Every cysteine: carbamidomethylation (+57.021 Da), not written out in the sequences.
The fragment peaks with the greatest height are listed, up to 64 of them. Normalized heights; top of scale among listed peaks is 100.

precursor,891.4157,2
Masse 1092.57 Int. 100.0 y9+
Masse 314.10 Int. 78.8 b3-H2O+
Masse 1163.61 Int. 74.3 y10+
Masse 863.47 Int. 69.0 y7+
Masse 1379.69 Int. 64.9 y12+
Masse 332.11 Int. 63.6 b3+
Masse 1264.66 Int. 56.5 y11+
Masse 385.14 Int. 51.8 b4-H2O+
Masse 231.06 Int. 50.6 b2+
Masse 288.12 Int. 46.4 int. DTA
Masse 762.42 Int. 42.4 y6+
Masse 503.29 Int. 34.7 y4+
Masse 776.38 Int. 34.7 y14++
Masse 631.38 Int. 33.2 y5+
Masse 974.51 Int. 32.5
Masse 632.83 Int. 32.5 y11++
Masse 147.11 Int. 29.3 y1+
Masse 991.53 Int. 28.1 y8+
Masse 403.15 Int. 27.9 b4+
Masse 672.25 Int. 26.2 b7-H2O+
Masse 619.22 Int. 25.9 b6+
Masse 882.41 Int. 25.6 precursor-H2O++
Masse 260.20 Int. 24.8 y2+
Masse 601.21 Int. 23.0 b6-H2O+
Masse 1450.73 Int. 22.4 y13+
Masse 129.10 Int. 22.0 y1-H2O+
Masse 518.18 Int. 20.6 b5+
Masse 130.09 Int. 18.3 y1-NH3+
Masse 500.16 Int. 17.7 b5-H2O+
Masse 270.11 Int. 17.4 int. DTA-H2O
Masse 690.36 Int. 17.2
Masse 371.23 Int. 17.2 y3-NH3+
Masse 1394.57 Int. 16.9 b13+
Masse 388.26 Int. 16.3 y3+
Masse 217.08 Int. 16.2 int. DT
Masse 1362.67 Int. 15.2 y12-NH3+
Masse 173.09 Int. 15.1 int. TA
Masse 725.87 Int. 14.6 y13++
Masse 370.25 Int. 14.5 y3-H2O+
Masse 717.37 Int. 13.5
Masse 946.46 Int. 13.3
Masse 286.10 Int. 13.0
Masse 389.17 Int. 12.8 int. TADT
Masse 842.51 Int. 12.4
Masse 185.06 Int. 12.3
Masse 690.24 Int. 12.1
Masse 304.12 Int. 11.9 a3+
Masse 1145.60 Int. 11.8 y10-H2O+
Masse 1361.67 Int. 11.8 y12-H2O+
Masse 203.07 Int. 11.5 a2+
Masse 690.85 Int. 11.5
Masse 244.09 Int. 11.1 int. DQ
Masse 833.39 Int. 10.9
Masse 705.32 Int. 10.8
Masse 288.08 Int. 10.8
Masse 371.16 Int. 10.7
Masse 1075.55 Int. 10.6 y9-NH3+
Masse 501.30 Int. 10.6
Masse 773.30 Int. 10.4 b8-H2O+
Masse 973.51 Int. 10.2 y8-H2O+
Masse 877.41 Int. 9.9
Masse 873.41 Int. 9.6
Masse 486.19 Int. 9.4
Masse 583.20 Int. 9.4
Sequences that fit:
- DDTADTATQTMKDQLK | 99%
PTMs: none | Matched intensity: 86% | Cleavages seen: 14 of 15 | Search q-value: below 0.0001 | Protein's organism: Gibberella zeae | Measured neutral mass: 1780.817 Da | Order not shown by the fragments: none

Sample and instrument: Taxon: Fusarium graminearum. The study characterises heat shock-induced stress granule-like structures in the wheat pathogen Fusarium graminearum, using purification followed by RNA-seq and proteomics. Proteins in the stress granule-enriched fraction were compared with whole-cell lysate under heat shock to find putative stress granule components, such as the mRNA export factor FgYra1. Experimental condition: extract: stress granule-enriched fraction. Protein cleavage by trypsin. Acquisition instrument: Q Exactive.